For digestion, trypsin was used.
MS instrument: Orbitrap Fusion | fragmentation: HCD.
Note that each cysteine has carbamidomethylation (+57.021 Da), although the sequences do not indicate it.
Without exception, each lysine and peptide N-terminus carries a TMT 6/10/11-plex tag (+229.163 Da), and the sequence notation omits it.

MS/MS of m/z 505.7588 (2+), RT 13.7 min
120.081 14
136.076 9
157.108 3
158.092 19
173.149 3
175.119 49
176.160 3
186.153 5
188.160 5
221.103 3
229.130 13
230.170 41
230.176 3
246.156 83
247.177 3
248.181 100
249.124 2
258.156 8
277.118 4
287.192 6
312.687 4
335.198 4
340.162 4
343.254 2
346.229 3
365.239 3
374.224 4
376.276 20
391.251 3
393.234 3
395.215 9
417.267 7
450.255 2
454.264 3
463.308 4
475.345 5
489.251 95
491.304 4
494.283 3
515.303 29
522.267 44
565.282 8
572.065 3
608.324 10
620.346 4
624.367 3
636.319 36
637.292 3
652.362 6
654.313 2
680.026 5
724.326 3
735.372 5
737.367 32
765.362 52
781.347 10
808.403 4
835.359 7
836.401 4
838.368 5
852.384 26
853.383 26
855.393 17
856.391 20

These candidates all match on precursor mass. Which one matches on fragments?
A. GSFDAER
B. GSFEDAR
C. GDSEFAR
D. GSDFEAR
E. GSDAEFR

D. Matching b and y ions: 7 for A, 8 for B, 8 for C, 11 for D and 8 for E.

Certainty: confident
Annotation:
immonium F 120.081
y1-H2O 157.108
y1-NH3 158.092
y1 175.119
y2-NH3 229.130
intact tag 230.170
y2 246.156
FE-CO internal 249.124
FE internal 277.118
b1 287.192
a2 346.229
b2 374.224
b3 489.251
y4 522.267
a4 608.324
b4 636.319
y5 637.292
y6 724.326
a5 737.367
b5 765.362
a6 808.403
b6 836.401